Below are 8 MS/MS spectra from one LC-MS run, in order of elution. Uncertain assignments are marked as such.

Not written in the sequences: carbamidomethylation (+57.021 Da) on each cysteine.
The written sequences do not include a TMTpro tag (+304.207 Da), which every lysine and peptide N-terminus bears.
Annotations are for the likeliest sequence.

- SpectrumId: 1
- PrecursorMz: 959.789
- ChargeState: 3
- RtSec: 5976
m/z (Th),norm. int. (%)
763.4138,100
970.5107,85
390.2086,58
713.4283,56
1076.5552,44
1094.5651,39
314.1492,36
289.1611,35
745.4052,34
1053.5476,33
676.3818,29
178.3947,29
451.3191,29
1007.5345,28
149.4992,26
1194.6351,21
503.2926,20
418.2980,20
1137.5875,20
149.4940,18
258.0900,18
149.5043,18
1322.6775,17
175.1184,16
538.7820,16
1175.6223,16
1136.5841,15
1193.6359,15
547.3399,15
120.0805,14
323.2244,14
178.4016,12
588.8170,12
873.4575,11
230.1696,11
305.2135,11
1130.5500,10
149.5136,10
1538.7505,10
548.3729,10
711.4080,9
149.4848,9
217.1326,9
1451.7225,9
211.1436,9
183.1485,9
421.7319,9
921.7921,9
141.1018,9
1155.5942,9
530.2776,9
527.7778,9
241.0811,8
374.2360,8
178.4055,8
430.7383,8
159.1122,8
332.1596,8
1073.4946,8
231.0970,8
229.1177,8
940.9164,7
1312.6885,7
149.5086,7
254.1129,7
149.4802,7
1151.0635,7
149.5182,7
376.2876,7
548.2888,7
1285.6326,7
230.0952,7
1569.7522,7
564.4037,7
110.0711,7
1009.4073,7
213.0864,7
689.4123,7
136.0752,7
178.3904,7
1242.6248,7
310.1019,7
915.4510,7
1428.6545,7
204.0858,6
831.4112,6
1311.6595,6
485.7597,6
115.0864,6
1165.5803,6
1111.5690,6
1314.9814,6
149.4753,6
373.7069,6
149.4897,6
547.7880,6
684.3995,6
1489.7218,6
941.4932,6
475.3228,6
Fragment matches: {"imm(F)": 120.0805, "y1": 175.1184, "int(PL-CO)": 183.1485, "int(PL)": 211.1436, "int(VE)": 229.1177, "int(PC-CO)": 230.0952, "int(PC)": 258.0900, "y3": 289.1611, "tag ion": 305.2135, "int(SPF-H2O)": 314.1492, "int(SPF)": 332.1596, "y4": 390.2086, "b1": 418.2980, "y9(2+)": 485.7597, "y5": 503.2926, "b2": 547.3399, "b3": 676.3818, "y7": 713.4283, "b4-H2O": 745.4052, "b4": 763.4138, "y8": 873.4575, "y9": 970.5107, "b6": 1007.5345, "y10-H3PO4": 1053.5476, "b7-H2O": 1076.5552, "b7": 1094.5651, "b8-H2O": 1175.6223, "b8": 1193.6359, "b8 isotope": 1194.6351, "b9": 1322.6775, "b10": 1451.7225, "b11": 1538.7505}
Candidate: IEESPFSVEESSTT[Phospho]PCPLLTGGR
Confidence: 0.90

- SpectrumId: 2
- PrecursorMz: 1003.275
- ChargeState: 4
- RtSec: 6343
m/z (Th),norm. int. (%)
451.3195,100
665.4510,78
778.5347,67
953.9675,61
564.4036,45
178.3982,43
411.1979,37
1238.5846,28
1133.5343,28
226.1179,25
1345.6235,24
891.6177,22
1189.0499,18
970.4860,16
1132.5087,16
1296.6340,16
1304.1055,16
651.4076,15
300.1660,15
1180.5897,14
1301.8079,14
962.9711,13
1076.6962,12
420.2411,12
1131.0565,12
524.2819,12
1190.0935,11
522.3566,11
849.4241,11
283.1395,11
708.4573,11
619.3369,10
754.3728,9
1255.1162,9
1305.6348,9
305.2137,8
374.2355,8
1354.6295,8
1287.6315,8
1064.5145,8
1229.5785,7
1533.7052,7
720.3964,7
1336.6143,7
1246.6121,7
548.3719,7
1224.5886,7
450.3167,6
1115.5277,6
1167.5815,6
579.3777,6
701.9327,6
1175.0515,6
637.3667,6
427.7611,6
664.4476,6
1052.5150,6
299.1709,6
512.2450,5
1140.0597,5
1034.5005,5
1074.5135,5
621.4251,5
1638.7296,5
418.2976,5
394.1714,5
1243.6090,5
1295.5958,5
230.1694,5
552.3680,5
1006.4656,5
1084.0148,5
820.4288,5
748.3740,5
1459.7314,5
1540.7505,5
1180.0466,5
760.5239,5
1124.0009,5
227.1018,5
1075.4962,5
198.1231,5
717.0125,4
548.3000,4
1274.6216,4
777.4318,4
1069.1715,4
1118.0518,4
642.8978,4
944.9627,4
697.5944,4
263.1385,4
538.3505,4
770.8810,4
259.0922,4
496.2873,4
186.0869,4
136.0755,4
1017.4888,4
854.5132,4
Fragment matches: {"int(AN)": 186.0869, "int(PQ-CO)": 198.1231, "int(PQ)": 226.1179, "int(PQG)": 283.1395, "int(ANL)": 299.1709, "tag ion": 305.2137, "int(PQGQ)": 411.1979, "b1": 420.2411, "y1": 451.3195, "int(PQGQL)": 524.2819, "b2": 548.3000, "y2": 564.4036, "b3": 619.3369, "int(PQGQLL)": 637.3667, "y9-NH3(2+)": 642.8978, "y9(2+)": 651.4076, "y3": 665.4510, "y10(2+)": 701.9327, "y4-H2O": 760.5239, "y4": 778.5347, "b5": 849.4241, "y5": 891.6177, "b7": 1064.5145, "b17(2+)": 1075.4962, "y7": 1076.6962, "b18-NH3(2+)": 1124.0009, "b18(2+)": 1132.5087, "b8-H3PO4": 1133.5343, "b19-H3PO4(2+)": 1140.0597, "b19-H2O(2+)": 1180.0466, "b19(2+)": 1189.0499, "b20-H2O(2+)": 1229.5785, "b20(2+)": 1238.5846, "b21-H3PO4(2+)": 1255.1162, "b21-NH3(2+)": 1295.5958, "y9": 1301.8079, "b21(2+)": 1304.1055, "b22-H3PO4(2+)": 1305.6348, "b22-H2O(2+)": 1345.6235, "b22(2+)": 1354.6295, "b12-H2O": 1638.7296}
Candidate: DQATENTS[Phospho]PLNTPHTSANLVMTPQGQLLTLK as its M+1 isotope
Confidence: 0.90
Also possible: DQATENTSPLNT[Phospho]PHTSANLVMTPQGQLLTLK as its M+1 isotope (prob. 0.05)
The site of the modification is ambiguous.

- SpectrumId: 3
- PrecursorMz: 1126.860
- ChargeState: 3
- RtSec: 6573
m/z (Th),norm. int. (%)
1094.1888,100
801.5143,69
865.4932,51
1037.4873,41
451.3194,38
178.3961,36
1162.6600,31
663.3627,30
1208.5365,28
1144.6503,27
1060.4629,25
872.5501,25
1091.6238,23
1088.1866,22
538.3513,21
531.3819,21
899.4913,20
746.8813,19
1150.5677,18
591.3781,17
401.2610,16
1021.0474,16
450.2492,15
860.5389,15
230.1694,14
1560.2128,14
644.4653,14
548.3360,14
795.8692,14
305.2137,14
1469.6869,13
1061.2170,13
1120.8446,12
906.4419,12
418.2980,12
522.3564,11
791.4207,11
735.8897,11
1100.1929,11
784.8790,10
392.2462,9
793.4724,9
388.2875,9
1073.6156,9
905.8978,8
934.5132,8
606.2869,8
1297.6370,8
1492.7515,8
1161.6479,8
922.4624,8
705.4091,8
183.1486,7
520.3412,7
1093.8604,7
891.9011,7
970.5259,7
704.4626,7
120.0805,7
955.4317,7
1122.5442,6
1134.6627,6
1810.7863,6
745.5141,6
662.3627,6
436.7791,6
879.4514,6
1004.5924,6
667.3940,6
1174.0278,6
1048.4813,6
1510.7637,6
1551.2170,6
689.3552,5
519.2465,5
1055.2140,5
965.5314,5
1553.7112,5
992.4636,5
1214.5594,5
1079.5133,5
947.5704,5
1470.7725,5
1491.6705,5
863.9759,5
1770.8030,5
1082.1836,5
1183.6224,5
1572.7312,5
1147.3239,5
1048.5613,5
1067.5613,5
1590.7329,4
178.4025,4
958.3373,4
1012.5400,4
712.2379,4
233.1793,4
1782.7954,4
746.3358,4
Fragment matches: {"imm(F)": 120.0805, "tag ion": 305.2137, "y5-H3PO4(2+)": 401.2610, "b1": 418.2980, "y6-H3PO4(2+)": 436.7791, "y5(2+)": 450.2492, "y1": 451.3194, "y2": 522.3564, "b2": 531.3819, "y3-H3PO4": 591.3781, "b3": 644.4653, "y3": 689.3552, "y4-H3PO4": 704.4626, "b4": 745.5141, "y5-H3PO4": 801.5143, "b5": 860.5389, "y6-H3PO4": 872.5501, "y5": 899.4913, "b6": 947.5704, "y6": 970.5259, "b7": 1004.5924, "b8-H2O": 1073.6156, "b8": 1091.6238, "prec-H3PO4(3+)": 1093.8604, "prec-H3PO4(3+) isotope": 1094.1888, "prec-NH3(3+)": 1120.8446, "a9": 1134.6627, "b9-H2O": 1144.6503, "b9": 1162.6600}
Candidate: LILTDSGSAPTFCS[Phospho]DDEDVAPLS[Phospho]AK as its M+1 isotope
Confidence: 0.75
Also possible: LILTDSGSAPT[Phospho]FCSDDEDVAPLS[Phospho]AK as its M+1 isotope (prob. 0.25)
The site of the modification is ambiguous.

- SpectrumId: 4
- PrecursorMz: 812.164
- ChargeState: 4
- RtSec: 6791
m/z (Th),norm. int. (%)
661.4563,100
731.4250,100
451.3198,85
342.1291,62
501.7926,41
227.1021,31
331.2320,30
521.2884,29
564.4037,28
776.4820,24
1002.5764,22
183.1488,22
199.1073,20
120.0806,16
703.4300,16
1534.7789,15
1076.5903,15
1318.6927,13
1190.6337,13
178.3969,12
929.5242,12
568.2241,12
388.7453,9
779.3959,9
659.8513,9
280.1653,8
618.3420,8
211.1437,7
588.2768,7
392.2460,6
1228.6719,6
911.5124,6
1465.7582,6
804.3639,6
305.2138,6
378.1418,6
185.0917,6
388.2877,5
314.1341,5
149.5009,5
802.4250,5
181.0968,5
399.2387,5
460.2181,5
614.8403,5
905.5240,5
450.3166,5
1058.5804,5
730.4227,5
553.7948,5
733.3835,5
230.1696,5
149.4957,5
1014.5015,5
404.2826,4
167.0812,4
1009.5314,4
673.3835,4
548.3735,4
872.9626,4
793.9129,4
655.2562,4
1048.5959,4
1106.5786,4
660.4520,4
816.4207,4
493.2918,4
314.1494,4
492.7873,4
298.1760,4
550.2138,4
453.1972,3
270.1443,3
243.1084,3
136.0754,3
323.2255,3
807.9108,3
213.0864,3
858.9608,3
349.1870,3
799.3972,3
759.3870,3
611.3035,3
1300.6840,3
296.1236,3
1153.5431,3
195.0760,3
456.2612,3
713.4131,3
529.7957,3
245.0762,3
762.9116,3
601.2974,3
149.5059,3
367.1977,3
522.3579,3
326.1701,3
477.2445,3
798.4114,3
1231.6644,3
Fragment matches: {"imm(F)": 120.0806, "int(SP-H2O)": 167.0812, "int(PT-H2O)": 181.0968, "int(PL-CO)": 183.1488, "int(SP)": 185.0917, "int(PT)": 199.1073, "int(PL)": 211.1437, "int(DP)": 213.0864, "int(EP)": 227.1021, "int(NQ)": 243.1084, "int(ED)": 245.0762, "int(PIS-H2O)": 280.1653, "int(SPE-H2O)": 296.1236, "int(PIS)": 298.1760, "tag ion": 305.2138, "int(SPE)": 314.1341, "int(DPI)": 326.1701, "y3(2+)": 331.2320, "int(PED)": 342.1291, "int(S[Phospho]PI)": 378.1418, "y4(2+)": 388.7453, "b1": 392.2460, "y1": 451.3198, "int(PEPE)": 453.1972, "int(PTFN)": 460.2181, "y6-H2O(2+)": 492.7873, "a2": 493.2918, "y6(2+)": 501.7926, "b2": 521.2884, "y2": 564.4037, "int(PEPED)": 568.2241, "int(PTFNQ)": 588.2768, "int(PISSPE)": 611.3035, "y8(2+)": 614.8403, "b3": 618.3420, "y3": 661.4563, "a4": 703.4300, "b4-H2O": 713.4131, "b4": 731.4250, "y4": 776.4820, "y5": 905.5240, "b6-H2O": 911.5124, "b6": 929.5242, "y6": 1002.5764, "a7": 1048.5959, "b7-H2O": 1058.5804, "b7": 1076.5903, "b8": 1190.6337, "y8": 1228.6719, "b9-H2O": 1300.6840, "b9": 1318.6927, "b10": 1465.7582, "b11-H3PO4": 1534.7789}
Candidate: SEPLPTFNQFS[Phospho]PISSPEPEDPIK as its M+1 isotope
Confidence: 0.90
Also possible: SEPLPTFNQFSPISS[Phospho]PEPEDPIK as its M+1 isotope (prob. 0.05)
The site of the modification is ambiguous.

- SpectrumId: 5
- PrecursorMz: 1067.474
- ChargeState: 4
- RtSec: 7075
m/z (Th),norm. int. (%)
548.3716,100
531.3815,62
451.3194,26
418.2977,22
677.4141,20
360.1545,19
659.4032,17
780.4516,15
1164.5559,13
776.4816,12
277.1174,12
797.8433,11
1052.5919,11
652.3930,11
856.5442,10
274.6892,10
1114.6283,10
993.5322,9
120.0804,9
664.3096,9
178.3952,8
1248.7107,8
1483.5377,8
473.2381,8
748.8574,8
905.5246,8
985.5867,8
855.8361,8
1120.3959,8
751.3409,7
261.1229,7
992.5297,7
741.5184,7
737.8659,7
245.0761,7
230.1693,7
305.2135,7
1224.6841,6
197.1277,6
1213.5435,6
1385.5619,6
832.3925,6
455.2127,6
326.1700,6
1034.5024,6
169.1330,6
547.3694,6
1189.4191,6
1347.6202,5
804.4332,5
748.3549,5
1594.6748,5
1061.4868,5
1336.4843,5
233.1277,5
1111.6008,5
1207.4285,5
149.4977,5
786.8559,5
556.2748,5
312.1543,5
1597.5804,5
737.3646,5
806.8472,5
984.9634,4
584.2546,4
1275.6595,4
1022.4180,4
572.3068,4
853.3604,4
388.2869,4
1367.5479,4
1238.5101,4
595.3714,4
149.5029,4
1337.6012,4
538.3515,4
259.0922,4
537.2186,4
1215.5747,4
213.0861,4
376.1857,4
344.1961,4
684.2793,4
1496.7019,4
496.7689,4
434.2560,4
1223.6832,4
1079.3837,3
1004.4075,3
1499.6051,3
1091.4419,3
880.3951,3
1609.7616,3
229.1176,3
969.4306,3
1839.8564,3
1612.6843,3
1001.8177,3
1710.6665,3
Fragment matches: {"imm(F)": 120.0804, "y2(2+)": 274.6892, "tag ion": 305.2135, "int(DPV)": 312.1543, "int(VEP)": 326.1700, "int(PVF)": 344.1961, "int(PFD)": 360.1545, "int(VFE)": 376.1857, "b1": 434.2560, "y1": 451.3194, "int(EVEP)": 455.2127, "int(PVFE)": 473.2381, "y2": 548.3716, "int(PFDPV)": 556.2748, "int(PVFEV)": 572.3068, "y3-H2O": 659.4032, "b3": 664.3096, "y3": 677.4141, "b4": 751.3409, "y4": 776.4816, "y11(2+)": 804.4332, "y5": 905.5246, "b7-H3PO4": 1022.4180, "y6": 1052.5919, "b7": 1120.3959, "b8-H2O": 1189.4191, "b8": 1207.4285, "y8": 1248.7107, "b9-H2O": 1336.4843, "b10-H3PO4": 1385.5619, "b10": 1483.5377, "b11-H3PO4": 1499.6051, "b11": 1597.5804, "b12-H3PO4": 1612.6843, "b12": 1710.6665}
Candidate: EDDSS[Phospho]SDSFENLEEESNESGSPFDPVFEVEPK as its M+1 isotope
Confidence: 0.70
Also possible: EDDSSS[Phospho]DSFENLEEESNESGSPFDPVFEVEPK as its M+1 isotope (prob. 0.25)
The site of the modification is ambiguous.

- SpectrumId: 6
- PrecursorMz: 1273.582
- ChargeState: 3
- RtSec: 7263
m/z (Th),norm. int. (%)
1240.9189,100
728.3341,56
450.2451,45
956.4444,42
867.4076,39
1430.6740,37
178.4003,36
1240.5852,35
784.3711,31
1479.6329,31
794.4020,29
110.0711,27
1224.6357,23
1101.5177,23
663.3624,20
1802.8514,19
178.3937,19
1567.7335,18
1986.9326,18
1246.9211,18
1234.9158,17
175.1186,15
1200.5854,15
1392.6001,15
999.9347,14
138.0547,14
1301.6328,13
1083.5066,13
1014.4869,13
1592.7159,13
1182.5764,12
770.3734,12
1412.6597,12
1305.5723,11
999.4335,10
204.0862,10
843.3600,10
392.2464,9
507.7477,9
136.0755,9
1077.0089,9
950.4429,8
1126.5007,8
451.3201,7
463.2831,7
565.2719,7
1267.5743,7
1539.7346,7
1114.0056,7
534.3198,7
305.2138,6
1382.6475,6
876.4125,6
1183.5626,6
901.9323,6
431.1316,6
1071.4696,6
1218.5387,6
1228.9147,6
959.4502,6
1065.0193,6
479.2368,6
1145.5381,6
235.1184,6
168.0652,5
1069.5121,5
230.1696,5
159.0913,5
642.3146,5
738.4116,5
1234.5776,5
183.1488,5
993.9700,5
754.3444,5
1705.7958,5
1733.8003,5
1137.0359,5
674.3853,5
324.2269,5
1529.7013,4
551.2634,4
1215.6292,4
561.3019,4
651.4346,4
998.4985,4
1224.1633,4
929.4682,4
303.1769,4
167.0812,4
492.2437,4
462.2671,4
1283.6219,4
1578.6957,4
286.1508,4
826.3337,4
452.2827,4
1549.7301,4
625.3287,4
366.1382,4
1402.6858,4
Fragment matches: {"imm(H)": 110.0711, "imm(Y)": 136.0755, "y1": 175.1186, "int(HP)": 235.1184, "y2-NH3": 286.1508, "y2": 303.1769, "tag ion": 305.2138, "int(PLL)": 324.2269, "b1": 392.2464, "y3": 450.2451, "b2": 463.2831, "b3": 534.3198, "y4": 565.2719, "b4": 663.3624, "y5": 728.3341, "b12(2+)": 784.3711, "b5": 794.4020, "y6-NH3": 826.3337, "y6": 843.3600, "b14-H3PO4(2+)": 867.4076, "y15(2+)": 901.9323, "y7": 956.4444, "b16-H3PO4(2+)": 959.4502, "y17(2+)": 993.9700, "b16-H2O(2+)": 999.4335, "b16-H2O(2+) isotope": 999.9347, "b7": 1014.4869, "y8": 1071.4696, "y19-H3PO4(2+)": 1077.0089, "b8-H2O": 1083.5066, "b8": 1101.5177, "y20-H3PO4(2+)": 1145.5381, "b9-H2O": 1182.5764, "b9": 1200.5854, "y9": 1218.5387, "prec-H3PO4(3+)": 1240.5852, "prec-H3PO4(3+) isotope": 1240.9189, "prec-NH3(3+)": 1267.5743, "b10-H2O": 1283.6219, "b10": 1301.6328, "y10": 1305.5723, "b24-H3PO4(2+)": 1382.6475, "y11": 1392.6001, "a11": 1402.6858, "b11-H2O": 1412.6597, "b11": 1430.6740, "y12": 1479.6329, "a12": 1539.7346, "b12-H2O": 1549.7301, "b12": 1567.7335, "y13": 1592.7159, "y14": 1705.7958, "b14-H3PO4": 1733.8003, "y15": 1802.8514, "y17": 1986.9326}
Candidate: SAAEMYGSVTEHPS[Phospho]PSPLLSSSFDLDYDFQR as its M+1 isotope
Confidence: 0.98

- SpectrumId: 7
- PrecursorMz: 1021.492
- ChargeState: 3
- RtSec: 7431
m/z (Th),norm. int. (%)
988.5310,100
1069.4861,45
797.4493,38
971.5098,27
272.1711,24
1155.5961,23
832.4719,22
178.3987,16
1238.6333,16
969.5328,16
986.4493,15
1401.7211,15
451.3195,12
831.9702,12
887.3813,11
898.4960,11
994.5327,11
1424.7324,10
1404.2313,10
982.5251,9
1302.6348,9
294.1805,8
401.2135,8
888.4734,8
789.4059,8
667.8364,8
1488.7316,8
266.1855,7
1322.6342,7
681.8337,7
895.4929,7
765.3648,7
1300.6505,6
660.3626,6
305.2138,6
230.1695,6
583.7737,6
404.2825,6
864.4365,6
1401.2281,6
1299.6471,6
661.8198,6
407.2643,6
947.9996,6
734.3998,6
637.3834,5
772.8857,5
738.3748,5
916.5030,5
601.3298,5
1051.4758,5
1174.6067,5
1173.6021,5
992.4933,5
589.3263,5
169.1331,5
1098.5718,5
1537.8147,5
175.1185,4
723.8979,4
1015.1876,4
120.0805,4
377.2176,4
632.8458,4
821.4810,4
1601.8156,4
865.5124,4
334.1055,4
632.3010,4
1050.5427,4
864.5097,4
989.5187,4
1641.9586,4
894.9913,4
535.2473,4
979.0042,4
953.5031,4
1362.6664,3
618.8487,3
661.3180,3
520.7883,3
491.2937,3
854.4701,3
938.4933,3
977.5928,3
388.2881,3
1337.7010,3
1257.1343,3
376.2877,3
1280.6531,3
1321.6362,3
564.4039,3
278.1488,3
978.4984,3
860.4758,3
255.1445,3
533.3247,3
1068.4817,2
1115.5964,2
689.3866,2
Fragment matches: {"y1": 175.1185, "y2-NH3": 255.1445, "y2": 272.1711, "int(PPV)": 294.1805, "tag ion": 305.2138, "int(M[Oxidation]GE)": 334.1055, "y3": 401.2135, "int(PPVL)": 407.2643, "b3-H3PO4": 589.3263, "y5": 601.3298, "b4-H3PO4": 660.3626, "b5-H3PO4": 789.4059, "y7": 797.4493, "b5": 887.3813, "b6-H3PO4": 888.4734, "y8": 898.4960, "y18(2+)": 947.9996, "y9": 969.5328, "b6": 986.4493, "y19-H3PO4(2+)": 989.5187, "b7-H3PO4": 1069.4861, "y10": 1098.5718, "y11": 1155.5961, "y12-CH4SO": 1238.6333, "y12": 1302.6348, "y13-CH4SO": 1337.7010, "b10-H3PO4": 1362.6664, "y14-CH4SO": 1424.7324, "y14": 1488.7316, "y15-CH4SO": 1537.8147, "y15": 1601.8156}
Candidate: TNS[Phospho]AEVT[Phospho]PPVLSVM[Oxidation]GEATPVSIEPR as its M+1 isotope
Confidence: 0.65
Also possible: T[Phospho]NSAEVT[Phospho]PPVLSVM[Oxidation]GEATPVSIEPR as its M+1 isotope (prob. 0.30)
The site of the modification is ambiguous.

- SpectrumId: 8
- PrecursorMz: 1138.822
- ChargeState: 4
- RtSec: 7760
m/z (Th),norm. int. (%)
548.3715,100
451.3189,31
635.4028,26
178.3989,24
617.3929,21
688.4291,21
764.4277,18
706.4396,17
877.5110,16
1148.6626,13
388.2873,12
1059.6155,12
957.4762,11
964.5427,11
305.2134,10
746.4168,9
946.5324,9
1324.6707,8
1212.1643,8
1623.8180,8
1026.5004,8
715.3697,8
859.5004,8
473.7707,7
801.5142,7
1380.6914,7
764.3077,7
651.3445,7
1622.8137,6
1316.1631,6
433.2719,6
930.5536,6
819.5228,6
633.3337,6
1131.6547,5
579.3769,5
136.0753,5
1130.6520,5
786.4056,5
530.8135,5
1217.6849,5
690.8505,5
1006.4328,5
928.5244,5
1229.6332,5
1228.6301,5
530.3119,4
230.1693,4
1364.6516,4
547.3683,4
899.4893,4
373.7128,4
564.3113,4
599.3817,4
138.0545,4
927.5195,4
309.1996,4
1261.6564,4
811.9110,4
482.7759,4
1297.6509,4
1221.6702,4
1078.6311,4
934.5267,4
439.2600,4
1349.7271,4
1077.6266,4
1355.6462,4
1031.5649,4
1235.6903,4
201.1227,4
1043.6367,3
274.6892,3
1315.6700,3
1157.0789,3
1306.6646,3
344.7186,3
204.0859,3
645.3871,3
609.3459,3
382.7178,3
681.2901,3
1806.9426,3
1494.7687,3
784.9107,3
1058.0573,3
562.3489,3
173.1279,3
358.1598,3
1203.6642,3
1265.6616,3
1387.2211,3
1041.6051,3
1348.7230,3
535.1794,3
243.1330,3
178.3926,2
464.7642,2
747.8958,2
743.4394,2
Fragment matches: {"int(SI-CO)": 173.1279, "int(SI)": 201.1227, "int(LE)": 243.1330, "y2(2+)": 274.6892, "tag ion": 305.2134, "y3-H3PO4(2+)": 309.1996, "y4-H3PO4(2+)": 344.7186, "int(DLE)": 358.1598, "b1": 433.2719, "y1": 451.3189, "y2": 548.3715, "b2": 564.3113, "y3-H3PO4": 617.3929, "b3-H2O": 633.3337, "b3": 651.3445, "y4-H3PO4": 688.4291, "y3": 715.3697, "b4-H2O": 746.4168, "b4": 764.4277, "y4": 786.4056, "y5-H3PO4": 801.5142, "b5-H2O": 859.5004, "b5": 877.5110, "y5": 899.4893, "y6-H3PO4": 930.5536, "b6-H2O": 946.5324, "b6": 964.5427, "y7-H3PO4": 1043.6367, "b7-H2O": 1059.6155, "b7": 1077.6266, "b7 isotope": 1078.6311, "b8-H2O": 1130.6520, "b8-H2O isotope": 1131.6547, "b8": 1148.6626, "y17-H3PO4(2+)": 1212.1643, "b9-H2O": 1217.6849, "b9": 1235.6903, "b10-H2O": 1348.7230, "b10-H2O isotope": 1349.7271, "y14-H3PO4": 1806.9426}
Candidate: QMSIISLASMNSDCSTPSKPTSESFDLELAS[Phospho]PK as its M+1 isotope
Confidence: 0.99

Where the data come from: Material from Homo sapiens was analysed. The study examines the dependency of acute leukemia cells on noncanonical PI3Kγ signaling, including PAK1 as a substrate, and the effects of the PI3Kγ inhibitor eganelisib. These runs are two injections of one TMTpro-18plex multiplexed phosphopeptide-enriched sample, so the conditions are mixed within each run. The peptides come from proteins digested with trypsin. Run on Orbitrap Fusion Lumos, fragmented with HCD.